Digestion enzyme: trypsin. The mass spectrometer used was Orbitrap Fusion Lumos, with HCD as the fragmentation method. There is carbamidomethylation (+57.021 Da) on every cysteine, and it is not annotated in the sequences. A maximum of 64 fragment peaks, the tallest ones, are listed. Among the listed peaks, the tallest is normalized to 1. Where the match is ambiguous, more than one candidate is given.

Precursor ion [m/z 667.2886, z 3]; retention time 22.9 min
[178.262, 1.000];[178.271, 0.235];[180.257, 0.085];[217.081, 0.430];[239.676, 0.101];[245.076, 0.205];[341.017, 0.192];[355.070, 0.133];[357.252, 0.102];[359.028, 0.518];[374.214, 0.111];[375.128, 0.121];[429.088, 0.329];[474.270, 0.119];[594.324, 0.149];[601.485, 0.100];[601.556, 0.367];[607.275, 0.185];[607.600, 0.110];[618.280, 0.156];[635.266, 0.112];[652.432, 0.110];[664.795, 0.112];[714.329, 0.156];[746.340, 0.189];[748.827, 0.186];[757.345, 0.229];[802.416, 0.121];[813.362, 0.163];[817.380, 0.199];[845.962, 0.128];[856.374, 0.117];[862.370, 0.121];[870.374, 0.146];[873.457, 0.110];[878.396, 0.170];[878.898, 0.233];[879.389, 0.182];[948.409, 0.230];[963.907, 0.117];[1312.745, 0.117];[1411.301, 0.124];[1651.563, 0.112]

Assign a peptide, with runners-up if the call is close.
DENQSVNHQMAQEDAQR
Confidence: high, 99%
Alternatives: none

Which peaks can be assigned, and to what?
217.08 -> a2; 245.08 -> b2; 374.21 -> y3; 607.28 -> y10(2+); 618.28 -> y5; 746.34 -> y6; 748.83 -> y13-NH3(2+); 757.35 -> y13(2+); 817.38 -> y7; 878.40 -> y15(2+); 878.90 -> y15(2+) M+1; 948.41 -> y8